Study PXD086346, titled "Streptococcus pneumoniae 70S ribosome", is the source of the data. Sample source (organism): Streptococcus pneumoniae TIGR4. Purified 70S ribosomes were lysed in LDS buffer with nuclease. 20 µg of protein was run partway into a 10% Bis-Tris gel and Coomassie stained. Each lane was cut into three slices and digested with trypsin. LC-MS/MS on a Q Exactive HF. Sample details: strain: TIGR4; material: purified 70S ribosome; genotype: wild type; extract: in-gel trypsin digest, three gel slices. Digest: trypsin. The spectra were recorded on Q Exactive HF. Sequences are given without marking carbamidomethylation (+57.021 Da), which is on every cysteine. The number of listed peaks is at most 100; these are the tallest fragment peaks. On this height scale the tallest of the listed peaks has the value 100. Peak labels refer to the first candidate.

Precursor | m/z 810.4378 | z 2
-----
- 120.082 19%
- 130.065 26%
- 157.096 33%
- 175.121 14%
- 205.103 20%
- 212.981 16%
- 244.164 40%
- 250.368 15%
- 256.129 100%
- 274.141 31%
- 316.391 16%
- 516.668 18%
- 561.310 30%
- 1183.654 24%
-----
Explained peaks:
* 244.164 = y2 +PK
* 561.310 = y5 +GM[+15.9949]L
* 274.141 = b3 +SSV
* 256.129 = b3-H2O
Likeliest peptide: SSVVNSSTALLGM[+15.9949]LPK [0.60]